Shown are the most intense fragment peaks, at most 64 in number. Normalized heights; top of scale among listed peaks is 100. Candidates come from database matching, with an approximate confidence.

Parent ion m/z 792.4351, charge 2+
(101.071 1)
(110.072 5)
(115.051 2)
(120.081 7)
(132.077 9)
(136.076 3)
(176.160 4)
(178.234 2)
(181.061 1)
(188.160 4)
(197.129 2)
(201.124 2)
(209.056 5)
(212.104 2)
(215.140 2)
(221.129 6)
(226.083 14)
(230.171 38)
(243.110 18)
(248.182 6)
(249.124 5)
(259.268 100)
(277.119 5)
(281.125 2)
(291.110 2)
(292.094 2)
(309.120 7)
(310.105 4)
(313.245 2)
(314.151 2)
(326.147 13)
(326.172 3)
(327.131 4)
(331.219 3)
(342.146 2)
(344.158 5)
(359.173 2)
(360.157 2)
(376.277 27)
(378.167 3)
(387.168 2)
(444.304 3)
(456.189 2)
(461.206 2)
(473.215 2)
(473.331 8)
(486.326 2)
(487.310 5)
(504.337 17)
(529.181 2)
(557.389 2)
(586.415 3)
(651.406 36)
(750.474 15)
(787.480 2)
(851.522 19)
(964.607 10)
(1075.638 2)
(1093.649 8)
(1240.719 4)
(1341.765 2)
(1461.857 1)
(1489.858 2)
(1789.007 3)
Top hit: NQTFELTVFQK[+229.1629] (99%)
Molecular formula: C70[13C]4H115N16[15N]O21; Monoisotopic mass: 1582.8558 Da; Precursor mass error: -0.1 ppm; Explained intensity: 57%; Backbone bonds with an ion: 9 of 10; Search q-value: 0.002; From protein: Uncharacterized protein YkuJ (ykuJ, O34588); Species: Bacillus subtilis; Precursor neutral mass: 1582.856 Da; Residues the ladder does not order: N1-Q2
Ions assigned: 101.071 (Imm-Q); 120.081 (Imm-F); 197.129 (int LT-H2O); 201.124 (int TV); 215.140 (int LT); 221.129 (int TF-CO); 226.083 (b2-NH3); 230.171 (cleaved tag); 243.110 (b2); 249.124 (int TF); 277.119 (int FE); 326.147 (b3-H2O); 327.131 (b3-NH3); 344.158 (b3); 360.157 (int TFE-H2O); 376.277 (y1); 378.167 (int TFE); 473.215 (b4-H2O); 486.326 (y2-H2O); 487.310 (y2-NH3); 504.337 (y2); 651.406 (y3); 750.474 (y4); 851.522 (y5); 964.607 (y6); 1075.638 (y7-H2O); 1093.649 (y7); 1240.719 (y8); 1341.765 (y9)

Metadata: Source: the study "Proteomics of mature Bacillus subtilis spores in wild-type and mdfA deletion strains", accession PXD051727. The analysed material came from Bacillus subtilis PY79. Sample details: strain: PY79; material: mature spores; extract: high pH reversed-phase peptide fraction; fraction: 4. Proteins were proteolysed with trypsin. The mass spectrometer was Orbitrap Fusion.